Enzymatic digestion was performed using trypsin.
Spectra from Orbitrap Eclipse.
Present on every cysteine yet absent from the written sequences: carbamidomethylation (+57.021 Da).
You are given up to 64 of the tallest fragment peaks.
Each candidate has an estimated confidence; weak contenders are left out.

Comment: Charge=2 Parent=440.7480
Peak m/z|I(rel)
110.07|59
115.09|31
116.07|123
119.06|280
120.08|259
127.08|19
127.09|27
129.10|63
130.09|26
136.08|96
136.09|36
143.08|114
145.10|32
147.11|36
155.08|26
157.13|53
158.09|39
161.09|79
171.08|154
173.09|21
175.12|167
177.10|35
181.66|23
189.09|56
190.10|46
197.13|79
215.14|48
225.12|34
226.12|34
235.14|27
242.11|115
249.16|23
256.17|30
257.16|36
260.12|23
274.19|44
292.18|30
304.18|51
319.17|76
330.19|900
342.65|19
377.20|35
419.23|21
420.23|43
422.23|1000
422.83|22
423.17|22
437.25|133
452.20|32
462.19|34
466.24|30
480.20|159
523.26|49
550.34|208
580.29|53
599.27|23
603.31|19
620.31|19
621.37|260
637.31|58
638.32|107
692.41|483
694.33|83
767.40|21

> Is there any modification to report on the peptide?
No, there is none to report.

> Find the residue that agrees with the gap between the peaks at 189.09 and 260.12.
The separation is 71.03, consistent with alanine (A) at residue mass 71.04.

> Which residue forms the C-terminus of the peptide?
R = arginine.

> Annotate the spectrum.
y1 175.12
y2 274.19
y3 437.25
y4 550.34
y5 621.37
y6 692.41
b2 189.09
b3 260.12
y1-NH3 158.09
y2-NH3 257.16
y3-NH3 420.23
b2-H2O 171.08
b3-H2O 242.11
a2 161.09
internal AAL 256.17
internal AALY 419.23
imm Y 136.08

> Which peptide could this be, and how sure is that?
STAALYVR, probability 0.99
Likely co-fragmented peptide: HGGGGGGFGGGGFGSR, 3+, precursor 440.87. Ions: y3 319.17, y4 466.24, b7 480.20, y5 523.26, y6 580.29, y7 637.31, y8 694.33